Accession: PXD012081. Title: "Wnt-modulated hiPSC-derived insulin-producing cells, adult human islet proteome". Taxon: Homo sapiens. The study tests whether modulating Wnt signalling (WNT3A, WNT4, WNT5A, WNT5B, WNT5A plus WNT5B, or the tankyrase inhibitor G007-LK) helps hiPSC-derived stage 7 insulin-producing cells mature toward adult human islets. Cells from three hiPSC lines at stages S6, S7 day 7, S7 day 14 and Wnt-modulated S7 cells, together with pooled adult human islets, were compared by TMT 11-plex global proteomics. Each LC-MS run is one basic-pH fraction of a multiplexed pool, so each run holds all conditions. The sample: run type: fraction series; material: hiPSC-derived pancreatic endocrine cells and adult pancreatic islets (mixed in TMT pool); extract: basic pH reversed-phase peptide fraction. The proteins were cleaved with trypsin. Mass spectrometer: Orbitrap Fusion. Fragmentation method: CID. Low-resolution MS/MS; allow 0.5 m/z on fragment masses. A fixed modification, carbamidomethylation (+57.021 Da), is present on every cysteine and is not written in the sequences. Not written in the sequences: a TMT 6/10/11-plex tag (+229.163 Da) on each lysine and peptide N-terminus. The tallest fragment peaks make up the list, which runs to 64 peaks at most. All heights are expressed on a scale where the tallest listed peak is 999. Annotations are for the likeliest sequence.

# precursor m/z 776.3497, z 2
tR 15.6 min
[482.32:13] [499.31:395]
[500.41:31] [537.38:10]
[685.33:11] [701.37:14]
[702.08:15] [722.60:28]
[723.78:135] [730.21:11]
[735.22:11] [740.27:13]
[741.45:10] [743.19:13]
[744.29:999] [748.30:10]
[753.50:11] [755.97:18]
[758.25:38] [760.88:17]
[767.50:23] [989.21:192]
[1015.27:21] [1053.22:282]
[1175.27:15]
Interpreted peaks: 499.31 y_4, 1015.27 y_9, 1053.22 b_7, 767.50 precursor-H2O++, 500.41 y_4 M+1
Likeliest peptide: M(+15.99)CPGCSDPVQR
Probability correct: 0.90
Alternative assignments: none
Formula: C58[13C]4H103N18[15N]O21S3
Error: +0.4 ppm
Matched intensity: 32%
Backbone bonds with an ion: 2 of 10
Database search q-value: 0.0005
Source protein: E3 ubiquitin-protein ligase Hakai (CBLL1, Q75N03)
Protein positions: 144-154
Precursor neutral mass: 1550.685 Da